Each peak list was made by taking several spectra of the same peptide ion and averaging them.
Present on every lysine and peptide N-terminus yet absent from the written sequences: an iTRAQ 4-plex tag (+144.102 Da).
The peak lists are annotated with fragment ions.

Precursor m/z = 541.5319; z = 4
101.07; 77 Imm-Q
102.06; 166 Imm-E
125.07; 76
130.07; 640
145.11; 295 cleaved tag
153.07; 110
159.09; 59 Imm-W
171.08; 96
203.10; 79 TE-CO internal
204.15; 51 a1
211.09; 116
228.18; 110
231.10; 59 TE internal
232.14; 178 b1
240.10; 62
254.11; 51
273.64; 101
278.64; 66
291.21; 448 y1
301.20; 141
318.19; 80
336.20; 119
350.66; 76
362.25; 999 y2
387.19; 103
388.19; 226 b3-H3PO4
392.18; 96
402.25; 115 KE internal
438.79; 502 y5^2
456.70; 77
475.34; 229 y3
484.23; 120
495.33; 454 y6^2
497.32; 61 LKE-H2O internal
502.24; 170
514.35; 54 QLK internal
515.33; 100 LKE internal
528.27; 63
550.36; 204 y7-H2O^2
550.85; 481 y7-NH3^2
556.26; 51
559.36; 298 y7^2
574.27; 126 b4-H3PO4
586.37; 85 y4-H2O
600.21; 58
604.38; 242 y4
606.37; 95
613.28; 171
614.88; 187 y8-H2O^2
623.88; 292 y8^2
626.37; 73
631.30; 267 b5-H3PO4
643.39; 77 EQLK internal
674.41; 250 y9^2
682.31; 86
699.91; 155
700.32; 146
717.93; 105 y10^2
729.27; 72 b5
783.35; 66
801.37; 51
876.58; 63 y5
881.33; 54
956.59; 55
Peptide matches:
1) SS[Phospho]SWGSTEQLKEIAK | low
2) SSS[Phospho]WGSTEQLKEIAK | low
The fragments leave the site open.
Organism: Mus musculus

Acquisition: The biological material was derived from Mus musculus. Fragment ions were generated by HCD.